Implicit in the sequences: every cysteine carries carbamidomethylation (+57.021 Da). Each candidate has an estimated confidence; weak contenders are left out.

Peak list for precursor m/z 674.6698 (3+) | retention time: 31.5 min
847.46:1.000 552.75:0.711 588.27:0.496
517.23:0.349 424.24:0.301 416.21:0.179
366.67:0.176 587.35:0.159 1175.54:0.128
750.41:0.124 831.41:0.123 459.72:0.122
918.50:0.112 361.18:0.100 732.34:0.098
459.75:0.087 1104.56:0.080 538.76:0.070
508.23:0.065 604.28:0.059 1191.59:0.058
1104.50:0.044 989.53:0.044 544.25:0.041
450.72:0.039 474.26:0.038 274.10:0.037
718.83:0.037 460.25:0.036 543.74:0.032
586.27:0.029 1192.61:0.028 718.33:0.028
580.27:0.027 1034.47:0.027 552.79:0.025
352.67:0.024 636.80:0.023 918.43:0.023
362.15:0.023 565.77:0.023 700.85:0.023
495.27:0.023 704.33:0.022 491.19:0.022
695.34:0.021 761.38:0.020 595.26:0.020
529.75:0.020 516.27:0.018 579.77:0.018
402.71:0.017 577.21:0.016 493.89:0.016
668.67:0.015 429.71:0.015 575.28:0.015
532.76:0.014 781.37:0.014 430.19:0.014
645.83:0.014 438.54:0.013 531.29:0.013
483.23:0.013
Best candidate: HSHEIQVSDAAPYIIGER [0.99]
Formula: C88H136N26O29
Calculated monoisotopic mass: 2020.9967 Da
Share of listed intensity explained: 90%
Bonds covered: 13 of 17
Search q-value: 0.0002
From protein: Minor tail protein (25, Q9B096)
Location: 506-523
Fragment annotation:
m/z 361.18: y3
m/z 474.26: y4
m/z 587.35: y5
m/z 750.41: y6
m/z 847.46: y7
m/z 424.24: y7²⁺
m/z 918.50: y8
m/z 459.75: y8²⁺
m/z 989.53: y9
m/z 495.27: y9²⁺
m/z 1104.56: y10
m/z 552.79: y10²⁺
m/z 1191.59: y11
m/z 645.83: y12²⁺
m/z 362.15: b3
m/z 491.19: b4
m/z 604.28: b5
m/z 732.34: b6
m/z 366.67: b6²⁺
m/z 831.41: b7
m/z 416.21: b7²⁺
m/z 918.43: b8
m/z 459.72: b8²⁺
m/z 517.23: b9²⁺
m/z 1104.50: b10
m/z 552.75: b10²⁺
m/z 1175.54: b11
m/z 588.27: b11²⁺
m/z 636.80: b12²⁺
m/z 718.33: b13²⁺
m/z 700.85: y13-H2O²⁺
m/z 586.27: b5-H2O
m/z 450.72: b8-H2O²⁺
m/z 508.23: b9-H2O²⁺
m/z 543.74: b10-H2O²⁺
m/z 579.77: b11-NH3²⁺
m/z 668.67: precursor-H2O³⁺
m/z 274.10: internal SDA
m/z 430.19: internal QVSD
m/z 718.83: b13²⁺ iso1

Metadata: The sample is from Mycobacterium phage Bxb1. Conditions of this sample: material: purified phage particles; extract: SDS lysate, S-trap tryptic digest. Protease for the digest: trypsin. MS used: timsTOF Pro 2.